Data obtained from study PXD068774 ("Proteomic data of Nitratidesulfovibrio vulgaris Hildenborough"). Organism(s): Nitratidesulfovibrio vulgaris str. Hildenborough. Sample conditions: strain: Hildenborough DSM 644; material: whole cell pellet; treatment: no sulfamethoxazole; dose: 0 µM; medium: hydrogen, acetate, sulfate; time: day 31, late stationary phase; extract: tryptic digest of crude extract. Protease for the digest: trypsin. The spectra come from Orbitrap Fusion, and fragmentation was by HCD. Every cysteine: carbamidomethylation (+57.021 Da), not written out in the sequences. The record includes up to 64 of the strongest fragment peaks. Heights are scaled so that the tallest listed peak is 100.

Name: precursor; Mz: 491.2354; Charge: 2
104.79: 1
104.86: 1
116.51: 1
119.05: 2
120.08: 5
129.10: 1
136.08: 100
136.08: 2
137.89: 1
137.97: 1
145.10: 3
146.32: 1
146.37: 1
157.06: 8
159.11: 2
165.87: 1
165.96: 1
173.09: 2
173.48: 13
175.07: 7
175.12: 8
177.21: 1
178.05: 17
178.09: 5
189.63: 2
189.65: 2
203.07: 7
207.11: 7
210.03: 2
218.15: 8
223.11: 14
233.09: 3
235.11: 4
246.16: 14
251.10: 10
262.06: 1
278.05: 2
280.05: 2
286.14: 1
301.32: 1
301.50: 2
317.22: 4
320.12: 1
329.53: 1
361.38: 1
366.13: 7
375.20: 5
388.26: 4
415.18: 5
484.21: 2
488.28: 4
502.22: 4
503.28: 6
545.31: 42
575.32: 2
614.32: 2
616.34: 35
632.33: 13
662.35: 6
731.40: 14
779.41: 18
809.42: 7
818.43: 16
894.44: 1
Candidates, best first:
#1 SDYAGLEAR | 0.99
Mods: none | Molecular formula: C41H64N12O16 | Precursor mass error: -0.1 ppm | Explained intensity: 55% | Bonds covered: 8 of 8 | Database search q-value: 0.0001 | Source protein: Glutamate-1-semialdehyde 2,1-aminomutase (hemL, Q725I1) | Species: Nitratidesulfovibrio vulgaris | Observed mass: 980.456 Da | Order taken from the database: none
Peak labels:
| m/z | ion |
|---|---|
| 136.08 | imm. Y |
| 175.07 | a2 |
| 175.12 | y1 |
| 203.07 | b2 |
| 207.11 | internal-YA-CO |
| 235.11 | internal-YA |
| 246.16 | y2 |
| 366.13 | b3 |
| 375.20 | y3 |
| 488.28 | y4 |
| 545.31 | y5 |
| 616.34 | y6 |
| 779.41 | y7 |
| 894.44 | y8 |
Probable second peptide in the scan: YSVEDAVAK/2 at m/z 491.25, with y2 218.15, b2 251.10, y3 317.22, y4 388.26, y5 503.28, y6 632.33, y7 731.40, y8 818.43